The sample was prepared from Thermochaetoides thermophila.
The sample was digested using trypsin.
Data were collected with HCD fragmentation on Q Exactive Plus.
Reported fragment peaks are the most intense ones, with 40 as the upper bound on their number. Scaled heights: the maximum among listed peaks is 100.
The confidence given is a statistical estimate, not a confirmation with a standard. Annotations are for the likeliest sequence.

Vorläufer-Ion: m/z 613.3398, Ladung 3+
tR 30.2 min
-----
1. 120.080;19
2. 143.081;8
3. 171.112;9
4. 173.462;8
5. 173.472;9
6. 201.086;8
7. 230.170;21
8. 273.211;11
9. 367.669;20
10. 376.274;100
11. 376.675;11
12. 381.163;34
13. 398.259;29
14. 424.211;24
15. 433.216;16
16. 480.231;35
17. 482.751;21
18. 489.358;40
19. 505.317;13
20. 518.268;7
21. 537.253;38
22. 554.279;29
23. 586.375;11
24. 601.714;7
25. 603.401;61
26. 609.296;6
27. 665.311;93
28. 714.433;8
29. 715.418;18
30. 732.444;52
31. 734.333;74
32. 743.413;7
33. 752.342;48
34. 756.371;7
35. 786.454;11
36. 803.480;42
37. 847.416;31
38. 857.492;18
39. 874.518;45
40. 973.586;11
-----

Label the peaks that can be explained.
y1: 376.274
y2: 489.358
y3: 603.401
y4: 732.444
y5: 803.480
y6: 874.518
y7: 973.586
b1: 381.163
b2: 480.231
b3: 537.253
b4: 665.311
b5: 752.342
y3-NH3: 586.375
y4-H2O: 714.433
y4-NH3: 715.418
y5-NH3: 786.454
y6-NH3: 857.492
b5-H2O: 734.333
b6-H2O: 847.416
int(AA): 143.081
int(VA): 171.112
int(AE): 201.086
cleaved tag: 230.170

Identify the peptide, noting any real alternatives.
  (+229.16)-C(+47.98)VGQSLVAAENLK(+229.16), probability 0.90

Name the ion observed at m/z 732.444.
mz=732.444; ion=y4; description=the last 4 residues (ENLK), charge 1+

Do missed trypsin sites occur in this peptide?
None present.

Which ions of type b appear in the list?
b1, b2, b3, b4 and b5.